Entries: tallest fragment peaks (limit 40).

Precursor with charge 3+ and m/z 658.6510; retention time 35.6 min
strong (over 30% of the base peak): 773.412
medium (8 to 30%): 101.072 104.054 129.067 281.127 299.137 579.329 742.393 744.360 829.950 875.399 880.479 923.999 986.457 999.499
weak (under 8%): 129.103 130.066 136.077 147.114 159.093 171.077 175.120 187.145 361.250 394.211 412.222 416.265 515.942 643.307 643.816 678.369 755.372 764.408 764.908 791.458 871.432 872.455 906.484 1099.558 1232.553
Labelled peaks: 175.120: y(1), 416.265: y(3), 579.329: y(4), 742.393: y(5), 871.432: y(6), 986.457: y(7), 1099.558: y(8), 643.307: b(5), 744.360: b(6), 875.399: b(7), 1232.553: b(10), 101.072: Q immonium, 104.054: M immonium, 136.077: Y immonium
First choice: REELDTMLDEYYQIR
Conf.: 99%
Alternative assignments: -
Modified residues: none | Molecular formula: C85H132N22O30S | Calculated mass: 1972.9200 Da | Mass error: +5.6 ppm | Termini: one end was not made by the enzyme | Order not fixed by the main ion series: R1-D5, Q13-I14

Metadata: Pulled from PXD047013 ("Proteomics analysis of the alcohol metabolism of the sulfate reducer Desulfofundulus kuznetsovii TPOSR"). The sample analysed here came from Desulfofundulus sp. TPOSR. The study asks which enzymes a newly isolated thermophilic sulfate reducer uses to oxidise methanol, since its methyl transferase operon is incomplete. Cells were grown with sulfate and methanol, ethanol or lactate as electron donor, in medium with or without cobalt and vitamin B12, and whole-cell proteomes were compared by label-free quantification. The digesting enzyme was trypsin. Fragmentation: HCD; instrument: Orbitrap Exploris 480.